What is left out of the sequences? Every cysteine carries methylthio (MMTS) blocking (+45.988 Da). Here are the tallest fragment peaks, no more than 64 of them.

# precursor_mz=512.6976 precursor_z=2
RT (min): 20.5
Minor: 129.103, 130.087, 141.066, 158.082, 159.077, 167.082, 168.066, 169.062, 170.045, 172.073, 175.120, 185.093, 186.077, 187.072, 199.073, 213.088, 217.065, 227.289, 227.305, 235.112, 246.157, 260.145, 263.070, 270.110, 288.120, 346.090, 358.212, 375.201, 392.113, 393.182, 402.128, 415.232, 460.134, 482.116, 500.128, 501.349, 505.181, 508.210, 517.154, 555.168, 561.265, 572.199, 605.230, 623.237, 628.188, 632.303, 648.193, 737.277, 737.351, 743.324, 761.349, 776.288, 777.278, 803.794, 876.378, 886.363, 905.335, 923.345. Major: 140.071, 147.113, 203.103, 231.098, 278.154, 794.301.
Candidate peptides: {"TEGNDDDMK": "high, 99%"}
Modifications: none; Calculated monoisotopic mass: 1023.3815 Da; Explained intensity: 68%; Bonds covered: 8 of 8; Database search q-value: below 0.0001; Neutral mass: 1023.381 Da
Annotation: 129.103 = y1-H2O | 130.087 = y1-NH3 | 147.113 = y1 | 159.077 = int. EG-CO | 169.062 = int. EG-H2O | 172.073 = int. GN | 187.072 = int. EG | 203.103 = a2 | 213.088 = b2-H2O | 231.098 = b2 | 260.145 = y2-H2O | 270.110 = b3-H2O | 278.154 = y2 | 288.120 = b3 | 346.090 = int. DDD | 393.182 = y3 | 402.128 = int. GNDD | 460.134 = int. NDDD | 508.210 = y4 | 605.230 = y5-H2O | 623.237 = y5 | 737.277 = y6 | 776.288 = y7-H2O | 777.278 = y7-NH3 | 794.301 = y7 | 905.335 = y8-H2O | 923.345 = y8

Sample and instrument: Source species: Arabidopsis thaliana. The sample: strain: Col-0; material: seedlings, 7-day-old; extract: streptavidin pull-down of biotinylated proteins, on-bead trypsin digest. The peptides result from digestion with trypsin. Setup: Orbitrap Exploris 480, HCD.